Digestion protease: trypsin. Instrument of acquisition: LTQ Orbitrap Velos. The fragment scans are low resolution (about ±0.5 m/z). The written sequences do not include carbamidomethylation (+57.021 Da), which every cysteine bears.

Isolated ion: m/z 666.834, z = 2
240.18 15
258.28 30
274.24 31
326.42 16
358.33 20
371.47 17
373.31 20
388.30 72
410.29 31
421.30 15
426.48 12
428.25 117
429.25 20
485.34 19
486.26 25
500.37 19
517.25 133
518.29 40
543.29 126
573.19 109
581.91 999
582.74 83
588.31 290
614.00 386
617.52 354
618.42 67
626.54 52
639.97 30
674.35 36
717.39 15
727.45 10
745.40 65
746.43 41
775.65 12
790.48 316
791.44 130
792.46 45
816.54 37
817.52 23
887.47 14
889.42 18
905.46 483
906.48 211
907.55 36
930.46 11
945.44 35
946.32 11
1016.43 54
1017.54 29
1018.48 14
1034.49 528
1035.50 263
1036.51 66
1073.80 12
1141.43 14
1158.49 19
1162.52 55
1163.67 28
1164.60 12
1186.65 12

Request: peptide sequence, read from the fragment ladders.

For the precursor at m/z 666.834 in charge state 2+, the neutral mass is 1331.653 Da.

y series, C-terminal end first, starting from the mass of water plus a proton (19.018):
y2 274.24: +255.22 = a mass that would fit R + V
y3 388.30: +114.06 = N
y4 517.25: +128.95 = E
y5 588.31: +71.06 = A
y7 790.48: +202.17 = a mass that would fit A + M, or D + S, or T + T
y8 905.46: +114.98 = D
y9 1034.49: +129.03 = E
y10 1162.52: +128.03 = K/Q
End of the y ladder to MH+: 170.14 = a mass that would fit A + V, or G + L/I

b ladder, starting at 1.007 for a proton, read from the N-terminus:
b ion 428.25: +427.24 = unidentified residues
b ion 543.29: +115.04 = D
b ion 674.35: +131.06 = M
b ion 745.40: +71.05 = A
b ion 816.54: +71.14 = A
b ion 945.44: +128.90 = E
What remains between the final b ion and the whole peptide (MH+, less water)? 369.21 = unidentified residues

Partial sequence: {170.14}(K/Q)EDMAAEN{255.22}.

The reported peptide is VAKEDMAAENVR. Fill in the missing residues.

170.14: VA, 170.106 by calculation
255.22: VR, 255.170 by calculation
The whole peptide comes to 1331.650 Da, against 1331.653 measured.

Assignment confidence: very strong, 99%
Peak labels:
274.24,y2
373.31,b7²⁺
388.30,y3
410.29,b4-H2O
428.25,b4
429.25,b4 isotope
517.25,y4
518.29,y4 isotope
543.29,b5
581.91,y10²⁺
588.31,y5
617.52,y11²⁺
674.35,b6
745.40,b7
746.43,b7 isotope
790.48,y7
791.44,y7 isotope
816.54,b8
817.52,b8 isotope
905.46,y8
906.48,y8 isotope
945.44,b9
946.32,b9 isotope
1016.43,y9-H2O
1034.49,y9
1035.50,y9 isotope
1162.52,y10
1163.67,y10 isotope